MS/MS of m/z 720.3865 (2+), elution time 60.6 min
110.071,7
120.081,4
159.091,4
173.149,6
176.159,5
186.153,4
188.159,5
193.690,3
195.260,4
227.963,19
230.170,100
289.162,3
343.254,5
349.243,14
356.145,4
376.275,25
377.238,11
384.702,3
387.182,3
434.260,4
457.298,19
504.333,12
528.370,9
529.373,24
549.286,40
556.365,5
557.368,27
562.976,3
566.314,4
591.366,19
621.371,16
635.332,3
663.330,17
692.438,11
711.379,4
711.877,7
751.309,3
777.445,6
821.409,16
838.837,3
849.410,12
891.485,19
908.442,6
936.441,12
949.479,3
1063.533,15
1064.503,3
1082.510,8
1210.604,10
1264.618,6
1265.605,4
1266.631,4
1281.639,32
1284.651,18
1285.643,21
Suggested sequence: (tmt)-FGDNWSQK(tmt)
Confidence: 0.99
PTMs: a TMT 6/10/11-plex tag on the N-terminus and a TMT 6/10/11-plex tag on K8; Molecular formula: C60[13C]8H100N14[15N]2O18; Calculated mass: 1438.7611 Da; Mass error: -1.8 ppm; Matched intensity: 54%; Bond coverage: 7 of 7; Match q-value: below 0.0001; Organism: Drosophila melanogaster; Stretches of unproven order: none
Labelled peaks: {"120.081": "Imm-F", "159.091": "Imm-W", "230.170": "cleaved tag", "349.243": "a1+", "376.275": "y1+", "377.238": "b1+", "434.260": "b2+", "504.333": "y2+", "549.286": "b3+", "591.366": "y3+", "635.332": "a4+", "663.330": "b4+", "711.379": "prec-H2O++", "711.877": "prec-NH3++", "777.445": "y4+", "821.409": "a5+", "849.410": "b5+", "891.485": "y5+", "908.442": "a6+", "936.441": "b6+", "1063.533": "y7+", "1064.503": "b7+"}

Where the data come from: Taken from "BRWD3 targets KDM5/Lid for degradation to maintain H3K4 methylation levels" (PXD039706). The biological material was derived from Drosophila melanogaster. Experimental condition: material: embryos; time: 18-24 h after egg laying; extract: anti-HA immunoprecipitation; mixed conditions: BRWD3-HA IP and Oregon-R control IP, 3 replicates each. The protease used was trypsin. Instrument = Orbitrap Fusion; fragmentation = HCD.